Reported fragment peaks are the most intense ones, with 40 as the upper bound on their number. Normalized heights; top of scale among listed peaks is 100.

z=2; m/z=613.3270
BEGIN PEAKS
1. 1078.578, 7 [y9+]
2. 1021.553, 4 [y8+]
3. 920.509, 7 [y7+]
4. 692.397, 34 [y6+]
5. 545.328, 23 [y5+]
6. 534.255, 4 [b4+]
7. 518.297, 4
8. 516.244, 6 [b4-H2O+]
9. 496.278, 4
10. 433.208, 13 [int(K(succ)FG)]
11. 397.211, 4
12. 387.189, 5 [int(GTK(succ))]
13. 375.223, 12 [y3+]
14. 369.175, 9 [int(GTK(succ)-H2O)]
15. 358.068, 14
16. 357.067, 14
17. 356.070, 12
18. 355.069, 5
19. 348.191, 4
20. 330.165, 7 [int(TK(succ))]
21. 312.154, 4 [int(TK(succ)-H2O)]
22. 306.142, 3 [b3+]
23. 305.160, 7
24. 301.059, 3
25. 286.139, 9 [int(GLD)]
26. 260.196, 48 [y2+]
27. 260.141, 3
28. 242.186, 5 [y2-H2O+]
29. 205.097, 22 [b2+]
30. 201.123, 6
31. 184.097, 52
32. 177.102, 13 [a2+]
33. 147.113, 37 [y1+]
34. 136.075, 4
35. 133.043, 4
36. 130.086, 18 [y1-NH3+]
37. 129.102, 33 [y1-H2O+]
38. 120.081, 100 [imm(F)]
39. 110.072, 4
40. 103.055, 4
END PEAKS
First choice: FGTK(succ)FGLDLK (confidence 99%)
Modifications: succinylation on K4
Formula: C58H88N12O17
Precursor error: +0.3 ppm
Backbone bonds with an ion: 8 of 9
Protein match: 3-ketoacyl-CoA thiolase, mitochondrial (Acaa2, Q8BWT1)
Stretches of unproven order: G6-L7

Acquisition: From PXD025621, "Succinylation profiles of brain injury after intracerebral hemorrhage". Derived from Mus musculus. Conditions of this sample: strain: C57BL/6; material: brain tissue; treatment: sham (saline injection); time: 3 days after surgery; extract: succinyllysine-enriched peptides. Digestion enzyme: trypsin. The measurements used Q Exactive HF as the mass spectrometer and HCD for fragmentation.